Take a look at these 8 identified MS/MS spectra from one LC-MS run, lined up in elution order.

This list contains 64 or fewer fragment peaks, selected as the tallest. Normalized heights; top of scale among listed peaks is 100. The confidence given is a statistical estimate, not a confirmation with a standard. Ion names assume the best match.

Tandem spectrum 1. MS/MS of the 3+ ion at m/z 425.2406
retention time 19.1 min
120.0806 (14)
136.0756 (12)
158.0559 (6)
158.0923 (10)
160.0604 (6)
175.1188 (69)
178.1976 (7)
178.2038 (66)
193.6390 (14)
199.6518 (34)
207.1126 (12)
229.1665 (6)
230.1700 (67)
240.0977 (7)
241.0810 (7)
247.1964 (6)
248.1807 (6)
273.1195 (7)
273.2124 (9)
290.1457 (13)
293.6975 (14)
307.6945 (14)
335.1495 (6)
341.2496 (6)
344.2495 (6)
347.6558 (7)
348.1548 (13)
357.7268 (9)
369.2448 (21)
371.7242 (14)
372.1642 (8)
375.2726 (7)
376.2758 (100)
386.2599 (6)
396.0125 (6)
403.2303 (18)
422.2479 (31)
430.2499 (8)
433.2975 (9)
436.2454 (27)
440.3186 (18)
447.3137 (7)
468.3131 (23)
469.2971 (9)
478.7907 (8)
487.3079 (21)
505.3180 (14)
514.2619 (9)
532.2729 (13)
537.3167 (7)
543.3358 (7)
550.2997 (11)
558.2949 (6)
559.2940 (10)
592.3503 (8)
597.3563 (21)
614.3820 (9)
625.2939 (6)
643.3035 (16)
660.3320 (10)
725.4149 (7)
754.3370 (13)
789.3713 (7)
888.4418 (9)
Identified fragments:
| m/z | ion |
|---|---|
| 175.1188 | y1 +R |
| 290.1457 | y2 +D |
| 403.2303 | y3 +L |
| 532.2729 | y4 +E |
| 660.3320 | y5 +Q |
| 789.3713 | y6 +E |
| 888.4418 | y7 +V |
| 193.6390 | b1^2 +(tmt)-R |
| 614.3820 | b3 +VE |
| 307.6945 | b3^2 |
| 371.7242 | b4^2 +Q |
| 436.2454 | b5^2 +E |
| 550.2997 | b7^2 +LD |
| 158.0923 | y1-NH3 |
| 273.1195 | y2-NH3 |
| 514.2619 | y4-H2O |
| 643.3035 | y5-NH3 |
| 468.3131 | b2-NH3 |
| 597.3563 | b3-NH3 |
| 725.4149 | b4-NH3 |
| 230.1700 | tag ion |
Shortlist: {"(tmt)-RVEQELDR": "99%"}
Mass error: +0.8 ppm

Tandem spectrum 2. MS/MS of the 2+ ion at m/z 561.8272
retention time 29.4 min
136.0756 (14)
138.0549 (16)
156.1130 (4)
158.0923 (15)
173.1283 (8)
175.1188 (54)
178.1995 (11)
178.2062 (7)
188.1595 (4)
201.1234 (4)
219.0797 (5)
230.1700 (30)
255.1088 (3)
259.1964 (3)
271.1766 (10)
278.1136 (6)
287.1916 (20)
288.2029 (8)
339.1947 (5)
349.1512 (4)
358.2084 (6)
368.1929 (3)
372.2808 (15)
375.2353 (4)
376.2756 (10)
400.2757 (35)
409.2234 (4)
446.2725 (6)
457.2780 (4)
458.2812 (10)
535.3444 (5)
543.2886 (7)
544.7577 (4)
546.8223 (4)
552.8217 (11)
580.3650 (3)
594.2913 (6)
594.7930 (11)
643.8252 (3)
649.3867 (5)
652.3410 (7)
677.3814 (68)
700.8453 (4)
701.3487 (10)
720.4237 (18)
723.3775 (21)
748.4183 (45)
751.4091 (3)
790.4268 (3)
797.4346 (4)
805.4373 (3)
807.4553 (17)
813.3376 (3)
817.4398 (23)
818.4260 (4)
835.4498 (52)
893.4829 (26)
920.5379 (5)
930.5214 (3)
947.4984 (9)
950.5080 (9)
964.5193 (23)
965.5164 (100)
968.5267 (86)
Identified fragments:
| m/z | ion |
|---|---|
| 175.1188 | y1 +R |
| 288.2029 | y2 +L |
| 375.2353 | y3 +S |
| 446.2725 | y4 +A |
| 723.3775 | y6 +YN |
| 287.1916 | b1 +(tmt)-G |
| 400.2757 | b2 +I |
| 677.3814 | b4 +YN |
| 748.4183 | b5 +A |
| 835.4498 | b6 +S |
| 158.0923 | y1-NH3 |
| 271.1766 | y2-NH3 |
| 358.2084 | y3-NH3 |
| 543.2886 | y5-NH3 |
| 817.4398 | b6-H2O |
| 818.4260 | b6-NH3 |
| 930.5214 | b7-H2O |
| 259.1964 | a1 |
| 372.2808 | a2 |
| 535.3444 | a3 |
| 649.3867 | a4 |
| 720.4237 | a5 |
| 807.4553 | a6 |
| 552.8217 | prec-H2O^2 |
| 173.1283 | internal-SL-CO |
| 201.1234 | internal-SL |
| 278.1136 | internal-YN |
| 349.1512 | internal-YNA |
| 136.0756 | imm(Y) |
| 230.1700 | tag ion |
Shortlist: {"(tmt)-GIYNASLR": "99%"}
Mass error: +0.2 ppm

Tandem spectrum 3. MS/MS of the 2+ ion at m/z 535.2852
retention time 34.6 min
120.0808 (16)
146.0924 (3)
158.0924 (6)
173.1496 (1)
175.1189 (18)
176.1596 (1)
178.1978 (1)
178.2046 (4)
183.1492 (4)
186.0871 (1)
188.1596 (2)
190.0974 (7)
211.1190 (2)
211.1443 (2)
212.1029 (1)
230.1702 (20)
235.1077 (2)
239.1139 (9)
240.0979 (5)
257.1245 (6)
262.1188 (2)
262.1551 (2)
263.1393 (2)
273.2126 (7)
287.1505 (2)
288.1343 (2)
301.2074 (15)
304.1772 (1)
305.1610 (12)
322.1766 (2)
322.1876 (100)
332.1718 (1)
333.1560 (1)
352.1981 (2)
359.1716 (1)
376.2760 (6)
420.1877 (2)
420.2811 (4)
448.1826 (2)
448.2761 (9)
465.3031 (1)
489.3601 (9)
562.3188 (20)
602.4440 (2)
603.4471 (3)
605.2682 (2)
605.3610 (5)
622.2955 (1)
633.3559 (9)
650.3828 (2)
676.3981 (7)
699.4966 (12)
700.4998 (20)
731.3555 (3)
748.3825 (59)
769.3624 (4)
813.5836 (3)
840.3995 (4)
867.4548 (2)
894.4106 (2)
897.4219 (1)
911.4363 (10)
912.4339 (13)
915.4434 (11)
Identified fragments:
| m/z | ion |
|---|---|
| 175.1189 | y1 +R |
| 322.1876 | y2 +F |
| 622.2955 | y5 +NAD |
| 769.3624 | y6 +F |
| 301.2074 | b1 +(tmt)-A |
| 448.2761 | b2 +F |
| 562.3188 | b3 +N |
| 633.3559 | b4 +A |
| 748.3825 | b5 +D |
| 158.0924 | y1-NH3 |
| 304.1772 | y2-H2O |
| 305.1610 | y2-NH3 |
| 420.1877 | y3-NH3 |
| 605.2682 | y5-NH3 |
| 731.3555 | b5-NH3 |
| 273.2126 | a1 |
| 420.2811 | a2 |
| 605.3610 | a4 |
| 186.0871 | internal-NA |
| 262.1188 | internal-FN |
| 333.1560 | internal-FNA |
| 448.1826 | internal-FNAD |
| 120.0808 | imm(F) |
| 230.1702 | tag ion |
Shortlist: {"(tmt)-AFNADFR": "99%"}
Mass error: +0.3 ppm

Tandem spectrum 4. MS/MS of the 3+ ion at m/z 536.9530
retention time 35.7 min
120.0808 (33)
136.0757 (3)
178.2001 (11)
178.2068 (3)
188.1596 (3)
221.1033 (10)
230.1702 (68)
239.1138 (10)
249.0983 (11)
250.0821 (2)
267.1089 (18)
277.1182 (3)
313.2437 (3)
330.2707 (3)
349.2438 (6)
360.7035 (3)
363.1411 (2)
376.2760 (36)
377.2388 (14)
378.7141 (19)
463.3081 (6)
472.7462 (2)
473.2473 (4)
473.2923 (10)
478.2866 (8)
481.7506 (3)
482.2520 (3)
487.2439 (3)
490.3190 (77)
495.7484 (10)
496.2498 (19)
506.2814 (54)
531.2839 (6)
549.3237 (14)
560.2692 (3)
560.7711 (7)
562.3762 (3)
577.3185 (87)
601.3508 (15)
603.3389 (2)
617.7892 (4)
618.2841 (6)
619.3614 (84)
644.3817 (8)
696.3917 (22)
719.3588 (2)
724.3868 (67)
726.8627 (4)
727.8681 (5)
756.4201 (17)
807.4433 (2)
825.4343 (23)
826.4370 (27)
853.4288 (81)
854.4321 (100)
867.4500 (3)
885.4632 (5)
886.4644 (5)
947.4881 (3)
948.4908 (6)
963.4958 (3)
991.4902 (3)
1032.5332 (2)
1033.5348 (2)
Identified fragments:
| m/z | ion |
|---|---|
| 376.2760 | y1 +K(tmt) |
| 490.3190 | y2 +N |
| 619.3614 | y3 +E |
| 756.4201 | y4 +H |
| 378.7141 | y4^2 |
| 885.4632 | y5 +E |
| 1032.5332 | y6 +F |
| 377.2388 | b1 +(tmt)-F |
| 506.2814 | b2 +E |
| 577.3185 | b3 +A |
| 724.3868 | b4 +F |
| 853.4288 | b5 +E |
| 495.7484 | b6^2 +H |
| 560.2692 | b7^2 +E |
| 473.2923 | y2-NH3 |
| 601.3508 | y3-H2O |
| 867.4500 | y5-H2O |
| 349.2438 | a1 |
| 478.2866 | a2 |
| 549.3237 | a3 |
| 696.3917 | a4 |
| 825.4343 | a5 |
| 239.1138 | internal-EH-CO |
| 249.0983 | internal-EH-H2O |
| 267.1089 | internal-EH |
| 277.1182 | internal-FE |
| 120.0808 | imm(F) |
| 230.1702 | tag ion |
| 886.4644 | y5 13C |
| 1033.5348 | y6 13C |
Shortlist: {"(tmt)-FEAFEHENK(tmt)": "99%"}
Mass error: +1.4 ppm

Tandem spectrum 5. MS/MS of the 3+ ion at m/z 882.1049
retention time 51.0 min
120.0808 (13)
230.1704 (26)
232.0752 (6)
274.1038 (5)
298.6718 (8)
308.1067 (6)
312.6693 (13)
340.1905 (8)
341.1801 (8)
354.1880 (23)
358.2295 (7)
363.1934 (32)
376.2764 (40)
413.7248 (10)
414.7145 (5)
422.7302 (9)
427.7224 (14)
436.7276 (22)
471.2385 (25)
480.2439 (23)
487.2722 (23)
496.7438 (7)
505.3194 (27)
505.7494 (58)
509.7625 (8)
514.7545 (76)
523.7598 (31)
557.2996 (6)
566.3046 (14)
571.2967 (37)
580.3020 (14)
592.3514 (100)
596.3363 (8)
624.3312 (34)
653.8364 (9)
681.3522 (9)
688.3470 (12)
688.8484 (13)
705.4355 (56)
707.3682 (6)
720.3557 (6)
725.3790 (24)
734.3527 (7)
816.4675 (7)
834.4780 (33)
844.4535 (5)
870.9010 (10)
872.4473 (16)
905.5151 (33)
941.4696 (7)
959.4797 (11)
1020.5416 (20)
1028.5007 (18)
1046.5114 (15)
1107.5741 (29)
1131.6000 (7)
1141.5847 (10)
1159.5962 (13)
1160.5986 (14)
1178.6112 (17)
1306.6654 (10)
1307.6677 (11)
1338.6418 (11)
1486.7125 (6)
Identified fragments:
| m/z | ion |
|---|---|
| 376.2764 | y1 +K(tmt) |
| 505.3194 | y2 +E |
| 592.3514 | y3 +S |
| 705.4355 | y4 +I |
| 834.4780 | y5 +E |
| 905.5151 | y6 +A |
| 1020.5416 | y7 +D |
| 1107.5741 | y8 +S |
| 1178.6112 | y9 +A |
| 1338.6418 | y10 +C(cam) |
| 358.2295 | b1 +(tmt)-Q |
| 487.2722 | b2 +E |
| 624.3312 | b3 +H |
| 312.6693 | b3^2 |
| 725.3790 | b4 +T |
| 363.1934 | b4^2 |
| 872.4473 | b5 +F |
| 436.7276 | b5^2 |
| 959.4797 | b6 +S |
| 480.2439 | b6^2 |
| 1046.5114 | b7 +S |
| 523.7598 | b7^2 |
| 1159.5962 | b8 +L |
| 580.3020 | b8^2 |
| 1306.6654 | b9 +F |
| 653.8364 | b9^2 |
| 816.4675 | y5-H2O |
| 1160.5986 | y9-H2O |
| 734.3527 | y11-H2O^2 |
| 707.3682 | b4-H2O |
| 354.1880 | b4-H2O^2 |
| 427.7224 | b5-H2O^2 |
| 941.4696 | b6-H2O |
| 471.2385 | b6-H2O^2 |
| 1028.5007 | b7-H2O |
| 514.7545 | b7-H2O^2 |
| 1141.5847 | b8-H2O |
| 571.2967 | b8-H2O^2 |
| 596.3363 | a3 |
| 844.4535 | a5 |
| 1131.6000 | a8 |
| 232.0752 | internal-C(cam)A |
| 274.1038 | internal-ASD |
| 308.1067 | internal-FC(cam) |
| 120.0808 | imm(F) |
| 230.1704 | tag ion |
| 1307.6677 | b9 13C |
Shortlist: {"(tmt)-QEHTFSSLFC(cam)ASDAEISEK(tmt)": "99%"}
Mass error: +1.4 ppm

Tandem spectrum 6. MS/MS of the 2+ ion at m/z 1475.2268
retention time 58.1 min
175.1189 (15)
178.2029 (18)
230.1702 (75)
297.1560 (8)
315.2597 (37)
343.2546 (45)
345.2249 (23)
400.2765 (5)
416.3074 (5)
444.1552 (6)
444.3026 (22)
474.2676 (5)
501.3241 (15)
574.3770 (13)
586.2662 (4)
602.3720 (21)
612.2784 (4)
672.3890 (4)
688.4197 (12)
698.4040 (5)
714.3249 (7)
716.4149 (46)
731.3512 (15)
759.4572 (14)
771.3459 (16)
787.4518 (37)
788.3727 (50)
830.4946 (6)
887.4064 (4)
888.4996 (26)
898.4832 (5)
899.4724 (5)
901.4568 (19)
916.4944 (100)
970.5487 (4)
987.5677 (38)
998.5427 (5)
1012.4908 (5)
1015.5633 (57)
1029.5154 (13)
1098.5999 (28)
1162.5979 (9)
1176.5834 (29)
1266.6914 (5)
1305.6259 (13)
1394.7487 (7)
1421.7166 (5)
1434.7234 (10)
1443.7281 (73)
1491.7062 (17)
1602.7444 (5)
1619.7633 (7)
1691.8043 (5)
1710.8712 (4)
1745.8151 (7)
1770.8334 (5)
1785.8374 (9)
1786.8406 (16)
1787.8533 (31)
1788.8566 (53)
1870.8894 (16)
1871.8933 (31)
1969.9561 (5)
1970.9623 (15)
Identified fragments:
| m/z | ion |
|---|---|
| 175.1189 | y1 +R |
| 345.2249 | y3 +GI |
| 474.2676 | y4 +E |
| 731.3512 | y6 +PC(cam) |
| 788.3727 | y7 +G |
| 901.4568 | y8 +I |
| 1029.5154 | y9 +Q |
| 1176.5834 | y10 +F |
| 1305.6259 | y11 +E |
| 1491.7062 | y12 +W |
| 1619.7633 | y13 +Q |
| 1787.8533 | y15 +PA |
| 343.2546 | b1 +(tmt)-I |
| 444.3026 | b2 +T |
| 501.3241 | b3 +G |
| 602.3720 | b4 +T |
| 716.4149 | b5 +N |
| 787.4518 | b6 +A |
| 916.4944 | b7 +E |
| 1015.5633 | b8 +V |
| 1162.5979 | b9 +M(ox) |
| 714.3249 | y6-NH3 |
| 771.3459 | y7-NH3 |
| 1012.4908 | y9-NH3 |
| 1602.7444 | y13-NH3 |
| 1770.8334 | y15-NH3 |
| 1870.8894 | y16-CH4SO |
| 1969.9561 | y17-CH4SO |
| 698.4040 | b5-H2O |
| 898.4832 | b7-H2O |
| 899.4724 | b7-NH3 |
| 998.5427 | b8-NH3 |
| 1098.5999 | b9-CH4SO |
| 1266.6914 | b11-CH4SO |
| 1394.7487 | b12-CH4SO |
| 315.2597 | a1 |
| 416.3074 | a2 |
| 574.3770 | a4 |
| 688.4197 | a5 |
| 759.4572 | a6 |
| 888.4996 | a7 |
| 987.5677 | a8 |
| 297.1560 | internal-PAQ |
| 444.1552 | internal-GPC(cam)E |
| 612.2784 | internal-PAQWE |
| 230.1702 | tag ion |
| 1788.8566 | y15 13C |
| 1871.8933 | y16-CH4SO 13C |
Shortlist: {"(tmt)-ITGTNAEVM(ox)PAQWEFQIGPC(cam)EGIR": "99%"}
Mass error: +0.9 ppm

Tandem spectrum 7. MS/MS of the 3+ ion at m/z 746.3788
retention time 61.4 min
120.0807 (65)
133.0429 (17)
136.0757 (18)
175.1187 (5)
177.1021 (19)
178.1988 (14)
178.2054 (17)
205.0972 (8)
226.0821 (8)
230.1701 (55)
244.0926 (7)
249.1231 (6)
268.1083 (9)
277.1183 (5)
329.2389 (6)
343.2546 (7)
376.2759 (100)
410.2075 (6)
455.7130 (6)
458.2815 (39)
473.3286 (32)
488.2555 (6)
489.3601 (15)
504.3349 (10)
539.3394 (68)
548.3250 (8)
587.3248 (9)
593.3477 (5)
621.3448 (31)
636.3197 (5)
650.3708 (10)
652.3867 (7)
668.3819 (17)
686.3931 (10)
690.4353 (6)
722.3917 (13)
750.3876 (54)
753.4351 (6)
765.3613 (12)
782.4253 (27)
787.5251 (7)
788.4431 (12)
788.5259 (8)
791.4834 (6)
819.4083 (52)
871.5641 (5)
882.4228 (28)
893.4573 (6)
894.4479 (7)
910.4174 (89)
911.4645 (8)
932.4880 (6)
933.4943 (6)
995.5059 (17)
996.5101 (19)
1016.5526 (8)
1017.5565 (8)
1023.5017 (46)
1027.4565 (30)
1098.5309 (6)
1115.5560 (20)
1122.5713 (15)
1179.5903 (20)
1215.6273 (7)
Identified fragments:
| m/z | ion |
|---|---|
| 376.2759 | y1 +K(tmt) |
| 539.3394 | y2 +Y |
| 668.3819 | y3 +E |
| 782.4253 | y4 +N |
| 911.4645 | y5 +E |
| 1115.5560 | y7 +GF |
| 343.2546 | b1 +(tmt)-L |
| 458.2815 | b2 +D |
| 621.3448 | b3 +Y |
| 750.3876 | b4 +E |
| 910.4174 | b5 +C(cam) |
| 1023.5017 | b6 +L |
| 1122.5713 | b7 +V |
| 1179.5903 | b8 +G |
| 650.3708 | y3-H2O |
| 893.4573 | y5-H2O |
| 894.4479 | y5-NH3 |
| 1098.5309 | y7-NH3 |
| 593.3477 | a3 |
| 722.3917 | a4 |
| 882.4228 | a5 |
| 995.5059 | a6 |
| 177.1021 | internal-GF-CO |
| 205.0972 | internal-GF |
| 226.0821 | internal-EN-H2O |
| 244.0926 | internal-EN |
| 249.1231 | internal-FE-CO |
| 277.1183 | internal-FE |
| 120.0807 | imm(F) |
| 133.0429 | imm(C(cam)) |
| 136.0757 | imm(Y) |
| 230.1701 | tag ion |
| 996.5101 | a6 13C |
Shortlist: {"(tmt)-LDYEC(cam)LVGFENEYK(tmt)": "99%"}
Mass error: +0.8 ppm

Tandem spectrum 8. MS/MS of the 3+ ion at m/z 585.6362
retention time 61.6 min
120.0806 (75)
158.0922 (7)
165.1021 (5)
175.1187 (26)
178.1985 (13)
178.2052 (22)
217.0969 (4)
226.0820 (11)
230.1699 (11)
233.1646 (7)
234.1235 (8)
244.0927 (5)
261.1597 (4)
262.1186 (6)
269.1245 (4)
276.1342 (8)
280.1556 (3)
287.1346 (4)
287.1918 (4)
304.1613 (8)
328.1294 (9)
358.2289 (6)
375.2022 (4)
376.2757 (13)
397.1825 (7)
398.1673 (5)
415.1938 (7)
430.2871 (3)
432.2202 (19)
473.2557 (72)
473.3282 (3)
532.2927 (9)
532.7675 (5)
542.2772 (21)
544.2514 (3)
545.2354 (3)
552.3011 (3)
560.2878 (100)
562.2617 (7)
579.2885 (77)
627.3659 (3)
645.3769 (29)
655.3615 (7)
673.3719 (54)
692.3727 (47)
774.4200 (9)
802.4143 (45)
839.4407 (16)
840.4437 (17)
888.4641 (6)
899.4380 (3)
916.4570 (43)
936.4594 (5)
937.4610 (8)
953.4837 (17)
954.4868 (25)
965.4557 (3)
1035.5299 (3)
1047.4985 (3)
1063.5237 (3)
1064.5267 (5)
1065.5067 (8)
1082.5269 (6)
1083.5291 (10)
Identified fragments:
| m/z | ion |
|---|---|
| 175.1187 | y1 +R |
| 304.1613 | y2 +E |
| 432.2202 | y3 +Q |
| 579.2885 | y4 +F |
| 692.3727 | y5 +L |
| 839.4407 | y6 +F |
| 953.4837 | y7 +N |
| 1082.5269 | y8 +E |
| 287.1918 | b1 +(tmt)-G |
| 358.2289 | b2 +A |
| 473.2557 | b3 +D |
| 560.2878 | b4 +S |
| 673.3719 | b5 +L |
| 802.4143 | b6 +E |
| 916.4570 | b7 +N |
| 1063.5237 | b8 +F |
| 158.0922 | y1-NH3 |
| 287.1346 | y2-NH3 |
| 415.1938 | y3-NH3 |
| 562.2617 | y4-NH3 |
| 936.4594 | y7-NH3 |
| 1065.5067 | y8-NH3 |
| 542.2772 | b4-H2O |
| 655.3615 | b5-H2O |
| 899.4380 | b7-NH3 |
| 532.2927 | a4 |
| 645.3769 | a5 |
| 774.4200 | a6 |
| 888.4641 | a7 |
| 1035.5299 | a8 |
| 226.0820 | internal-EN-H2O |
| 233.1646 | internal-FL-CO |
| 234.1235 | internal-NF-CO |
| 244.0927 | internal-EN |
| 261.1597 | internal-FL |
| 262.1186 | internal-NF |
| 276.1342 | internal-FQ |
| 375.2022 | internal-NFL |
| 120.0806 | imm(F) |
| 230.1699 | tag ion |
| 840.4437 | y6 13C |
Shortlist: {"(tmt)-GADSLENFLFQER": "99%"}
Mass error: +1.7 ppm

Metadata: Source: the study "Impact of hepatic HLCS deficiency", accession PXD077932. Sample organism: Mus musculus. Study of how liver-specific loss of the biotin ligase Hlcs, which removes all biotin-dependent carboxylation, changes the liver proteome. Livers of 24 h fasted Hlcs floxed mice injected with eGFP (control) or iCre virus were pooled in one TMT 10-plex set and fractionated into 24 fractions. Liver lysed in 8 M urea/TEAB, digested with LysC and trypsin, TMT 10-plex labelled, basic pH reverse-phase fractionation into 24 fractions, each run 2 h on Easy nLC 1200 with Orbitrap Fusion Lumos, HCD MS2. The sample: run type: fraction series; material: liver; genotype: Hlcs floxed; time: 24 h fasted; tmt mix: eGFP-injected control and iCre-injected Hlcs liver knockout; fraction: 2. Protein cleavage by trypsin. For these measurements the instrument was Orbitrap Fusion Lumos and fragmentation was done by HCD.